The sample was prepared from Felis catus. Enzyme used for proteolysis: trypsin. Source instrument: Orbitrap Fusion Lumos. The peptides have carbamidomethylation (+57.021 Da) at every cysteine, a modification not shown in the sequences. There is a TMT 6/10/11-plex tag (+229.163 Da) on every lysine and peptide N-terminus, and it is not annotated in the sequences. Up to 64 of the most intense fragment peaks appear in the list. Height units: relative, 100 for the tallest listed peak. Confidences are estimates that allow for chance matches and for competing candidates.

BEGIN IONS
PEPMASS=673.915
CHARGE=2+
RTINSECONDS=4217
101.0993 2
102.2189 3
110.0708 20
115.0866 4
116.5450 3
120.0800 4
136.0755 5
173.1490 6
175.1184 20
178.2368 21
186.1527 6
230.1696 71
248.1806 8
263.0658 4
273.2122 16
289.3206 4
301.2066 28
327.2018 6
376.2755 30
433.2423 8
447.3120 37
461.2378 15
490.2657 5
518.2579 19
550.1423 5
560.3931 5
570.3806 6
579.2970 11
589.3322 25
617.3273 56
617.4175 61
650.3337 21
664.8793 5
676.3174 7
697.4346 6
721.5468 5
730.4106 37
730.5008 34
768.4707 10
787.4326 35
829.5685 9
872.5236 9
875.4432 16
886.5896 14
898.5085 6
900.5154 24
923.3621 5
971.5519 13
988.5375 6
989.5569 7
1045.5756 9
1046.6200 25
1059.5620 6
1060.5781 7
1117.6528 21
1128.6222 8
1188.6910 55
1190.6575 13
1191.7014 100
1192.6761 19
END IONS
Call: ACGVIGIAK
Match confidence: very strong
Modified residues: only the fixed ones | Bonds covered: 8 of 8 | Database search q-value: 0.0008 | Peptide ends: one end was not made by the enzyme | Order not fixed by the main ion series: none
Identified fragments:
* 230.1696 = whole tag
* 617.4175 = y4
* 617.3273 = b4
* 730.4106 = b5
* 447.3120 = y2
* 787.4326 = b6
* 730.5008 = y5
* 376.2755 = y1
* 301.2066 = b1
* 589.3322 = a4
* 1046.6200 = y8
* 900.5154 = b7
* 518.2579 = b3
* 273.2122 = a1
* 461.2378 = b2
* 886.5896 = y7
* 971.5519 = b8
* 829.5685 = y6
* 872.5236 = a7
* 433.2423 = a2
* 327.2018 = GVIG internal
* 560.3931 = y3
* 490.2657 = a3